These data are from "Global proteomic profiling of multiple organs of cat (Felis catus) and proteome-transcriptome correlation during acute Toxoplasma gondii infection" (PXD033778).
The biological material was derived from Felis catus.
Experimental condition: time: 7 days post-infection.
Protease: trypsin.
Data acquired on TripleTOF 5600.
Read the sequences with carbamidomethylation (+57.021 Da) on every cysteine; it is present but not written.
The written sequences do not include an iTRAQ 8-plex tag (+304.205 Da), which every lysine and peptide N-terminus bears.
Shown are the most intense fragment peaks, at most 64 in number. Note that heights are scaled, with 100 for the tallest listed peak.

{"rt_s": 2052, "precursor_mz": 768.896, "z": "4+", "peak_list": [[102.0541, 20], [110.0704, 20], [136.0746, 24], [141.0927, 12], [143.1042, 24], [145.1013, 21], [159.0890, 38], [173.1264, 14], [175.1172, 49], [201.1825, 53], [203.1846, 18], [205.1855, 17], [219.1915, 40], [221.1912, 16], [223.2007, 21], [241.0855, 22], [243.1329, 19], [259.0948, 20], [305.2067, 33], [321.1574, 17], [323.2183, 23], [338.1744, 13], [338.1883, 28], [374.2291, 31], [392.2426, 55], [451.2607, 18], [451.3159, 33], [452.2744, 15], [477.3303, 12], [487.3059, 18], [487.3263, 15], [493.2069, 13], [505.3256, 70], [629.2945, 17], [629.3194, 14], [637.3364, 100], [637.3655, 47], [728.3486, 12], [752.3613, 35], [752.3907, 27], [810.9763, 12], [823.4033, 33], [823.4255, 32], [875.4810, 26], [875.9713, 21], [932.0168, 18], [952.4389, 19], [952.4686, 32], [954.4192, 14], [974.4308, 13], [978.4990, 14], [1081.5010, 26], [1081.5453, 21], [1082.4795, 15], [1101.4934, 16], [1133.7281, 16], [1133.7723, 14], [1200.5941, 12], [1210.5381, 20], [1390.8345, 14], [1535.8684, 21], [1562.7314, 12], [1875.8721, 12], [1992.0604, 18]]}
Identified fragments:
y1	175.1172
y2	338.1883
y3	451.2607
y4	637.3364
y5	752.3613
y6	823.4033
y7	952.4389
y8	1081.5010
y9	1210.5381
b1	392.2426
b2	505.3256
b5	1133.7281
b8	1390.8345
b11++	875.4810
b12++	932.0168
b13	1992.0604
y2-NH3	321.1574
b2-H2O	487.3263
a2	477.3303
internal EL	243.1329
imm E	102.0541
imm Y	136.0746
imm W	159.0890
Putative peptide: SIPVKGAEDDELEEEADWIYR, very strong, 99%
Monoisotopic mass: 3071.5549 Da; Matched intensity: 45%; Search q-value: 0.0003; Protein match: Transcription elongation factor spt6 (SUPT6H, A0ABI7ZA67); Organism: Felis catus; Precursor neutral mass: 3071.555 Da; Order not shown by the fragments: P3-K5, G6-E8, D9-E11